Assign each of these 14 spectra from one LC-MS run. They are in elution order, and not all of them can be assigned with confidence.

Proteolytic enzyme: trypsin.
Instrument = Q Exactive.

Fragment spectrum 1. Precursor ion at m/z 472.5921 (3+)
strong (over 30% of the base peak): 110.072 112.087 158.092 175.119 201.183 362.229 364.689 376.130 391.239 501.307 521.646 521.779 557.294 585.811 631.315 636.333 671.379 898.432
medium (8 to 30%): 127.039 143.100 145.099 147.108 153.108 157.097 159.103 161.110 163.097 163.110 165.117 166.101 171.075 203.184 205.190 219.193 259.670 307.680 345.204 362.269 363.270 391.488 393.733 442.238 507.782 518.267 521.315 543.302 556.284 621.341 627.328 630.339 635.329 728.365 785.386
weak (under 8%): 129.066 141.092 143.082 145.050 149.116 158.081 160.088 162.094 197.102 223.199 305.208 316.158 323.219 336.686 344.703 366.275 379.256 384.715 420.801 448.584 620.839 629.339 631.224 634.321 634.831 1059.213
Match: [iTRAQ8plex]-GRP[Oxidation]GAP[Oxidation]GP[Oxidation]AGAR
Assignment confidence: toss-up
Explained peaks: y1 = 175.119 | y8 = 728.365 | y8^2+ = 364.689 | y9 = 785.386 | y10 = 898.432 | b1 = 362.229 | b2^2+ = 259.670 | b4^2+ = 344.703 | b8^2+ = 521.779 | b9^2+ = 557.294 | b10^2+ = 585.811 | b11^2+ = 621.341 | y1-NH3 = 158.092 | b2-NH3 = 501.307 | b3-NH3^2+ = 307.680 | b4-NH3 = 671.379 | immonium R-NH3 = 112.087

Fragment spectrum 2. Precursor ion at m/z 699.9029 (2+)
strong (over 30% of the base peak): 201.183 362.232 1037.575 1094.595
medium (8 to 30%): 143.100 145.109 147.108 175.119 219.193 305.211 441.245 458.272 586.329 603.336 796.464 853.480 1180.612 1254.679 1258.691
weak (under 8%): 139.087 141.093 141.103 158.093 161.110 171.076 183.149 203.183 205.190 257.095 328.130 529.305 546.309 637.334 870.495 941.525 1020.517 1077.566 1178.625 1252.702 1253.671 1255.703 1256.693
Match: [iTRAQ8plex]-GPP[Oxidation]GLAGAP[Oxidation]GLR
Assignment confidence: long shot
Explained peaks: y1 = 175.119 | y4 = 458.272 | y5 = 529.305 | y6 = 586.329 | y11 = 1037.575 | b1 = 362.232 | b7 = 870.495 | b8 = 941.525 | y1-NH3 = 158.093 | y4-NH3 = 441.245 | cleaved tag = 305.211

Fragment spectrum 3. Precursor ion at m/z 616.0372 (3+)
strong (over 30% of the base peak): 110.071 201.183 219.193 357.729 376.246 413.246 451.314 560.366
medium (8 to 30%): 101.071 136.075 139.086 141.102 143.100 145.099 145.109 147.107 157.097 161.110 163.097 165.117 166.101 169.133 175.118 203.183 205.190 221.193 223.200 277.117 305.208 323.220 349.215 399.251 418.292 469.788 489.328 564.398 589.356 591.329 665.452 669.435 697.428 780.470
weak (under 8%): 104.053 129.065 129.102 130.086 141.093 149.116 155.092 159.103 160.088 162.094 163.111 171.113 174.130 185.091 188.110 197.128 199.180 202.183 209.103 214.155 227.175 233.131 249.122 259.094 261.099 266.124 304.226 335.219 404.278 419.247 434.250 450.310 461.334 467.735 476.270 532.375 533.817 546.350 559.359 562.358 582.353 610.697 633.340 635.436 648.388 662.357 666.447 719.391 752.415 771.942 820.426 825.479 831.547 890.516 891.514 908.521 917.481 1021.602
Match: no reliable match

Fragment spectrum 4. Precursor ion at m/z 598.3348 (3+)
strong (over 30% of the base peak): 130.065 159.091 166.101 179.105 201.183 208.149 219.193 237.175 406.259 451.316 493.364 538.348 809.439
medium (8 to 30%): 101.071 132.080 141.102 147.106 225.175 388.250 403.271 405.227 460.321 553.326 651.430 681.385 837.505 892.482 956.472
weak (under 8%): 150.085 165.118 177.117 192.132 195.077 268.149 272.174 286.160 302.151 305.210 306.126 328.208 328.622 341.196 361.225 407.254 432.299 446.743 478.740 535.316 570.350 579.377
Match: [iTRAQ8plex]-TFQQM[Oxidation]WISK[iTRAQ8plex]
Assignment confidence: near certain
Chemical formula: C68[13C]14H129N19[15N]2O21S
Calculated monoisotopic mass: 1791.9803 Da
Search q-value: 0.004
Residues the ladder does not order: none
Explained peaks: y1 = 451.316 | y2 = 538.348 | y3 = 651.430 | y4 = 837.505 | b1 = 406.259 | b2 = 553.326 | b3 = 681.385 | b4 = 809.439 | b5 = 956.472 | b2-H2O = 535.316 | b5-CH4SO = 892.482 | immonium Q = 101.071 | immonium W = 159.091 | cleaved tag = 305.210

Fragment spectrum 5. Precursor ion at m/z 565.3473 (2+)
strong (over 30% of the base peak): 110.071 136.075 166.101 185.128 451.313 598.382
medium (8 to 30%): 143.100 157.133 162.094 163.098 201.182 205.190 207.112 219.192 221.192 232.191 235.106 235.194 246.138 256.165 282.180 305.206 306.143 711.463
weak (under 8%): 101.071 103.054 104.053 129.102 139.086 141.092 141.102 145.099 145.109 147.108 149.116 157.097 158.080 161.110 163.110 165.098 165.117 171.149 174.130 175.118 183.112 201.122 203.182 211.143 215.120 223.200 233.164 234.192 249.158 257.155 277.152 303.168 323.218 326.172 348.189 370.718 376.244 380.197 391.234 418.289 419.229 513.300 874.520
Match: IAAYLFK[iTRAQ8plex]
Assignment confidence: near certain
Chemical formula: C49[13C]7H88N11[15N]O12
Calculated monoisotopic mass: 1128.6850 Da
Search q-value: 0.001
Residues the ladder does not order: I1-A2
Explained peaks: y1 = 451.313 | y2 = 598.382 | y3 = 711.463 | y4 = 874.520 | b2 = 185.128 | b3 = 256.165 | b4 = 419.229 | a2 = 157.133 | internal AAY = 306.143 | internal AYL = 348.189 | immonium Y = 136.075

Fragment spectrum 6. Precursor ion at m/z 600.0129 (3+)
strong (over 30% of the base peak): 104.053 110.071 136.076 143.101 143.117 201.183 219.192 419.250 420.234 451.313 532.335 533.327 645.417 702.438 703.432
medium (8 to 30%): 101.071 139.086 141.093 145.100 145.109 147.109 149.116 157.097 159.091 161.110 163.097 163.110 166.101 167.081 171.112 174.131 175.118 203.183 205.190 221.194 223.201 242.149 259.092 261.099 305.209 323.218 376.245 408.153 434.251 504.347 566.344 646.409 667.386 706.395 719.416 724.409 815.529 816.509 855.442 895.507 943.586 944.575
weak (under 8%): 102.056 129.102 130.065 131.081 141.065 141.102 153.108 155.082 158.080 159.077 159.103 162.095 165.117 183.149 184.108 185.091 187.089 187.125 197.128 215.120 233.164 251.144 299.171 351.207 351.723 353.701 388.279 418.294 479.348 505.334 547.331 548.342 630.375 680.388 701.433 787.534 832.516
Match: [iTRAQ8plex]-NIIGLQMGTN[Deamidated]K[iTRAQ8plex]
Assignment confidence: near certain
Chemical formula: C64[13C]14H136N20[15N]2O23S
Calculated monoisotopic mass: 1797.0280 Da
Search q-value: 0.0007
Residues the ladder does not order: none
Explained peaks: y1 = 451.313 | y2 = 566.344 | y3 = 667.386 | y4 = 724.409 | y5 = 855.442 | b1 = 419.250 | b2 = 532.335 | b3 = 645.417 | b4 = 702.438 | b5 = 815.529 | b6 = 943.586 | y4-H2O = 706.395 | y4-H2O^2+ = 353.701 | a2 = 504.347 | internal GLQ = 299.171 | immonium Q = 101.071 | immonium M = 104.053 | cleaved tag = 305.209

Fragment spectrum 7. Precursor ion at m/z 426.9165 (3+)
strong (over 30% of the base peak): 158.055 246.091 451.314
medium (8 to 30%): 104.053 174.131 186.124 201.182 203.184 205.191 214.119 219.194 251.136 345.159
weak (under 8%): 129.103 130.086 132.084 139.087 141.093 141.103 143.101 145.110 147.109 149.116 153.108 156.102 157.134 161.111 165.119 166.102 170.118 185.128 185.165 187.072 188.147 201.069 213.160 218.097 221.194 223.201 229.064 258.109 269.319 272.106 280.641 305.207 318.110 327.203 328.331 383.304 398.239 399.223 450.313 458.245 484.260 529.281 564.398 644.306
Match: MNVLADALK[iTRAQ8plex]
Assignment confidence: near certain
Chemical formula: C49[13C]7H99N14[15N]O16S
Calculated monoisotopic mass: 1277.7320 Da
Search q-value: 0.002
Residues the ladder does not order: M1-N2
Explained peaks: y1 = 451.314 | y2 = 564.398 | b2 = 246.091 | b3 = 345.159 | b4 = 458.245 | b5 = 529.281 | b6 = 644.306 | b2-NH3 = 229.064 | a2 = 218.097 | internal LA-CO = 157.134 | internal LA = 185.128 | internal VL-CO = 185.165 | internal NV-CO = 186.124 | internal AD = 187.072 | internal VL = 213.160 | internal NV = 214.119 | internal ADA = 258.109 | internal NVL = 327.203 | internal NVLA = 398.239 | internal VLAD = 399.223 | immonium M = 104.053

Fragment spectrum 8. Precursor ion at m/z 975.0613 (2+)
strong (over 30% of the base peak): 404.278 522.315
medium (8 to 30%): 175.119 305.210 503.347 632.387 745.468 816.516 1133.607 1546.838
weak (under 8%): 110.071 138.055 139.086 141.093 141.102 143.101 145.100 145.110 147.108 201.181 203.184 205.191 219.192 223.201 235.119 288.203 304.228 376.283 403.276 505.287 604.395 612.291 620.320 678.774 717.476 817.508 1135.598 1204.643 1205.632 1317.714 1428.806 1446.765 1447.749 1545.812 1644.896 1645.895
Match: [iTRAQ8plex]-VVEIAP[Oxidation]AAHLDPQLR
Assignment confidence: long shot
Not ruled out: [iTRAQ8plex]-VVEIAPAAHLDP[Oxidation]QLR - long shot; [iTRAQ8plex]-VVEIAPAAH[Oxidation]LDPQLR - long shot
Same sequence; the site is what is uncertain.
Explained peaks for the first candidate: y1 = 175.119 | y2 = 288.203 | y10 = 1133.607 | y11 = 1204.643 | y12 = 1317.714 | y13 = 1446.765 | y14 = 1545.812 | b1 = 404.278 | b2 = 503.347 | b3 = 632.387 | b4 = 745.468 | b5 = 816.516 | b13-NH3 = 1644.896 | a1 = 376.283 | a3 = 604.395 | a4 = 717.476 | immonium H = 110.071 | cleaved tag = 305.210 | b13-NH3 iso1 = 1645.895

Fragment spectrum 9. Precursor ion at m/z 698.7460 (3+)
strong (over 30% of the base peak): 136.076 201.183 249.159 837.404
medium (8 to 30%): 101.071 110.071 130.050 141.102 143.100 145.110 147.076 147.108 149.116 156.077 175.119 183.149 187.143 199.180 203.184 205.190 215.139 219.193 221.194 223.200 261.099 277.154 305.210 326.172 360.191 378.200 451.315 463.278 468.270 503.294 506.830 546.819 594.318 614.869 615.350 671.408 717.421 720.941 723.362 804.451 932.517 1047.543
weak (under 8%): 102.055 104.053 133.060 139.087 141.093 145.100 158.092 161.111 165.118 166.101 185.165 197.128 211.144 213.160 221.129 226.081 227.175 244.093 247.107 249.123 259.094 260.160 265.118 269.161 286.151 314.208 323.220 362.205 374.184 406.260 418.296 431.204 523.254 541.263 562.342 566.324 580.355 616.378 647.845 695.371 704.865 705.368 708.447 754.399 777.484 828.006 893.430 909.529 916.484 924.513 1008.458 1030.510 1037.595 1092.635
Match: YLYTLVITDK[iTRAQ8plex]EK[iTRAQ8plex]
Assignment confidence: near certain
Chemical formula: C84[13C]14H160N20[15N]2O27
Calculated monoisotopic mass: 2093.2234 Da
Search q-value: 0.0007
Residues the ladder does not order: Y1-L2, T8-D9
Explained peaks: y1 = 451.315 | y2 = 580.355 | y3^2+ = 506.830 | y5^2+ = 614.869 | y6^2+ = 671.408 | y7^2+ = 720.941 | y8^2+ = 777.484 | y9^2+ = 828.006 | y10^2+ = 909.529 | b2 = 277.154 | b4 = 541.263 | y2-H2O = 562.342 | b4-H2O = 523.254 | a2 = 249.159 | internal LYT-H2O = 360.191 | internal LYT = 378.200 | immonium E = 102.055 | immonium Y = 136.076 | cleaved tag = 305.210

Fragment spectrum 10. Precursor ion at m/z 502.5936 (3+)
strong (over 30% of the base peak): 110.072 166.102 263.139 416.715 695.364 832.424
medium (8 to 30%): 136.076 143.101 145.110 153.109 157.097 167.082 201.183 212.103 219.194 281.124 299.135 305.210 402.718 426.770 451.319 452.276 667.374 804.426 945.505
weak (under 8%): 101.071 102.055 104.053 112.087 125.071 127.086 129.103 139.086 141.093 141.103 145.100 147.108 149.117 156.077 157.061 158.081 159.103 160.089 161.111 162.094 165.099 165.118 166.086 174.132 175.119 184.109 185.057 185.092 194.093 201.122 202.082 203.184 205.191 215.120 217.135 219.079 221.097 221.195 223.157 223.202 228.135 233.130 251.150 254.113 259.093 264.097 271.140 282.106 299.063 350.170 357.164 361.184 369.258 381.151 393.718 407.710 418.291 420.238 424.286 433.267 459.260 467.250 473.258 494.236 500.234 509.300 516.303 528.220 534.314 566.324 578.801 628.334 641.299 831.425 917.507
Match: [iTRAQ8plex]-FGGEHIPNSPF
Assignment confidence: near certain
Chemical formula: C63[13C]7H100N17[15N]O19
Calculated monoisotopic mass: 1504.7617 Da
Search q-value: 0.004
Residues the ladder does not order: P7-N8
Explained peaks: y1 = 166.086 | y2 = 263.139 | y3 = 350.170 | b1 = 452.276 | b2 = 509.300 | b3 = 566.324 | b4 = 695.364 | b5 = 832.424 | b5^2+ = 416.715 | b6 = 945.505 | b6^2+ = 473.258 | b8^2+ = 578.801 | b5-H2O^2+ = 407.710 | a1 = 424.286 | a4 = 667.374 | a5 = 804.426 | a6 = 917.507 | internal SP-CO = 157.097 | internal SP-H2O = 167.082 | internal PN-CO = 184.109 | internal SP = 185.092 | internal NS = 202.082 | internal PN = 212.103 | internal HI = 251.150 | internal PNS-H2O = 281.124 | internal PNS = 299.135 | internal GGEH = 381.151 | immonium E = 102.055 | immonium H = 110.072 | cleaved tag = 305.210

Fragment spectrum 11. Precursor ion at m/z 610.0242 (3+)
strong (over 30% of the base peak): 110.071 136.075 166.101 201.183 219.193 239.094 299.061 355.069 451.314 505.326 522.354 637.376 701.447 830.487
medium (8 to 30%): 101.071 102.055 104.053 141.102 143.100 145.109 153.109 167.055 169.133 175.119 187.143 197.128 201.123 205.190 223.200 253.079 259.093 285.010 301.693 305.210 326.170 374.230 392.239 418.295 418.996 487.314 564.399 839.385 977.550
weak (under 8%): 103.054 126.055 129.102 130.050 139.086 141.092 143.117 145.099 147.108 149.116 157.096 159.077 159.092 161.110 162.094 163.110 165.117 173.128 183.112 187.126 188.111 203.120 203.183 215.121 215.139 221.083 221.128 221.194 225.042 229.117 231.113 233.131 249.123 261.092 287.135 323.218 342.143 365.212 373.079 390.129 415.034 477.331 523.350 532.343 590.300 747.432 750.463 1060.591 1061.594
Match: [iTRAQ8plex]-SLPVEFTIDAK[iTRAQ8plex]
Assignment confidence: near certain
Chemical formula: C70[13C]14H138N18[15N]2O24
Calculated monoisotopic mass: 1827.0603 Da
Residues the ladder does not order: P3-V4
Explained peaks: y1 = 451.314 | y2 = 522.354 | y3 = 637.376 | y4 = 750.463 | b1 = 392.239 | b2 = 505.326 | b4 = 701.447 | b5 = 830.487 | b6 = 977.550 | b2-H2O = 487.314 | b7-H2O = 1060.591 | a2 = 477.331 | internal PVE = 326.170 | immonium E = 102.055 | cleaved tag = 305.210 | b7-H2O iso1 = 1061.594

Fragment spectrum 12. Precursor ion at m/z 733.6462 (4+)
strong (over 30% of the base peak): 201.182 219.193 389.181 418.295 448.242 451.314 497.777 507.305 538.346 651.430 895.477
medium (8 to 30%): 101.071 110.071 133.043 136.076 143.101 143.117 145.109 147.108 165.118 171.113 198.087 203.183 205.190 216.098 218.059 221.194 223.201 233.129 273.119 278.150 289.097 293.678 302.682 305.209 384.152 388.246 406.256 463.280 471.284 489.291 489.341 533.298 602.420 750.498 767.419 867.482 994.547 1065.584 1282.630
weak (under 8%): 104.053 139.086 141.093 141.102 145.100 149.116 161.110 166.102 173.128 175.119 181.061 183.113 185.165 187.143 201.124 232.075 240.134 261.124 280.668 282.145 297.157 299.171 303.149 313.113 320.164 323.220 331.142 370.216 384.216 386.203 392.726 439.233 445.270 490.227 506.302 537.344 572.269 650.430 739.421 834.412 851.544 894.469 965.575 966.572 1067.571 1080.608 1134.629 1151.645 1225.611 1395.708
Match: [iTRAQ8plex]-TTPYQIAC[Carbamidomethyl]GISQGLADN[Deamidated]TVIAK[iTRAQ8plex] selected as M+1
Assignment confidence: likely
Explained peaks: y1 = 451.314 | b1 = 406.256 | b2 = 507.305 | b4 = 767.419 | b5 = 895.477 | b2-H2O = 489.291 | a4 = 739.421 | a5 = 867.482 | immonium Q = 101.071 | immonium C(cam) = 133.043 | immonium Y = 136.076 | cleaved tag = 305.209

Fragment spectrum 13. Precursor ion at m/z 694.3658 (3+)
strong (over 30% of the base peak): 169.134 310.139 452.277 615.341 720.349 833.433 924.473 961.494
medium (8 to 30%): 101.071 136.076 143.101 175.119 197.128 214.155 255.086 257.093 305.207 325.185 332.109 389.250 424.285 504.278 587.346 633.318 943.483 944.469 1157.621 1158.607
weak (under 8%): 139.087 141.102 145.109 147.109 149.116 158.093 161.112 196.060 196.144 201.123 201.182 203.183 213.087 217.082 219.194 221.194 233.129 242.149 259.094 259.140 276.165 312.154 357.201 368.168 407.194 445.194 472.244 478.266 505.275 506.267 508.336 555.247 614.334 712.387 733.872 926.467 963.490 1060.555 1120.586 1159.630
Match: [iTRAQ8plex]-FYPPDPAQLTE[Methyl]DITR
Assignment confidence: long shot
Explained peaks: y1 = 175.119 | y2 = 276.165 | y3 = 389.250 | y4 = 504.278 | y9 = 1060.555 | y10 = 1157.621 | y13^2+ = 733.872 | b1 = 452.277 | b2 = 615.341 | b3 = 712.387 | b5 = 924.473 | y1-NH3 = 158.093 | y2-NH3 = 259.140 | a1 = 424.285 | a2 = 587.346 | internal PD = 213.087 | internal QL-CO = 214.155 | internal QL = 242.149 | internal E[Methyl]D = 259.094 | internal PPD = 310.139 | internal PPDP = 407.194 | immonium Q = 101.071 | immonium Y = 136.076

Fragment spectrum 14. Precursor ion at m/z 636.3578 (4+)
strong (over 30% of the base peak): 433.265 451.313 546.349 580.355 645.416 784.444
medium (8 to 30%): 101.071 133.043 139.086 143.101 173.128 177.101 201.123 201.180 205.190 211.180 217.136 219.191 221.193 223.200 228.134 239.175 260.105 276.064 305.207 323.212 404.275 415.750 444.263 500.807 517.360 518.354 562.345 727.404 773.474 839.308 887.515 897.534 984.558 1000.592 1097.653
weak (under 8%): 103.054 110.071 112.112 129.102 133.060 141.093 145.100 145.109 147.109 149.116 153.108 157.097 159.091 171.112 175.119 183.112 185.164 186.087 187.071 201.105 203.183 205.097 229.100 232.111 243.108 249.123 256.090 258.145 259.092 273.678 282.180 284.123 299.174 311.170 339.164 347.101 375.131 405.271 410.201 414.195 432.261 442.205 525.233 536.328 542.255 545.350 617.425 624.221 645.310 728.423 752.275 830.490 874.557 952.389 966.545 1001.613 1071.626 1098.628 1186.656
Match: [iTRAQ8plex]-QLIQGGVAEC[Carbamidomethyl]VLALGFEK[iTRAQ8plex] selected as M+2
Assignment confidence: likely
Not ruled out: [iTRAQ8plex]-QLIQ[Deamidated]GGVAEC[Carbamidomethyl]VLALGFEK[iTRAQ8plex] selected as M+1 - long shot
The 1 Da shift has two readings: isotope or deamidation.
Explained peaks for the first candidate: y1 = 451.313 | y2 = 580.355 | y4 = 784.444 | y5 = 897.534 | b1 = 433.265 | b2 = 546.349 | b7 = 1000.592 | b8 = 1071.626 | y2-H2O = 562.345 | a1 = 405.271 | a2 = 518.354 | internal QGG = 243.108 | immonium Q = 101.071 | immonium C(cam) = 133.043 | cleaved tag = 305.207